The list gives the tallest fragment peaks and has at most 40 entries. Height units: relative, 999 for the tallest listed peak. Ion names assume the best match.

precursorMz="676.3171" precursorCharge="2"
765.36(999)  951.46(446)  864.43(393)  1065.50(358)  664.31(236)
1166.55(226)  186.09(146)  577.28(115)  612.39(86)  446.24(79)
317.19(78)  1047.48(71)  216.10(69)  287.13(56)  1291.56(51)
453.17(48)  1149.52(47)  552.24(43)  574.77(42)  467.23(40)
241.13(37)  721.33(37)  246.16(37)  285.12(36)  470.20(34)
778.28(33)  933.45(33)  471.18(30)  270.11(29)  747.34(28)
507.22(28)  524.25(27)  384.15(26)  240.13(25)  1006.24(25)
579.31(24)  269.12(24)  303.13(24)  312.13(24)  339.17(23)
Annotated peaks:
186.09 b2
216.10 int NT
246.16 y2
269.12 b3-H2O
270.11 b3-NH3
285.12 int TNS-H2O
287.13 b3
303.13 int TNS
317.19 y3
384.15 b4-NH3
446.24 y4
467.23 y9-H2O^2+
470.20 b5-H2O
471.18 b5-NH3
524.25 y10-H2O^2+
574.77 y11-H2O^2+
577.28 y5
664.31 y6
747.34 y7-H2O
765.36 y7
864.43 y8
933.45 y9-H2O
951.46 y9
1065.50 y10
1149.52 y11-NH3
1166.55 y11
Call: ANTNSVTSMEAAR
Conf.: 99%
Alternatives: n/a
Molecular formula: C52H90N18O22S; Calculated monoisotopic mass: 1350.6198 Da; Error: -0.1 ppm; Bond coverage: 10 of 12; Protein: Protein MLP2 (MLP2, P40457); Residues: 601-613; Order taken from the database: A1-N2, A12-R13

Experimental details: The sample material stems from Saccharomyces cerevisiae. Sample details: material: affinity pull-down eluate. The peptides come from proteins digested with trypsin. Spectra were acquired on Orbitrap Fusion Lumos. Charge deconvolution was applied to those fragments whose charge was readable.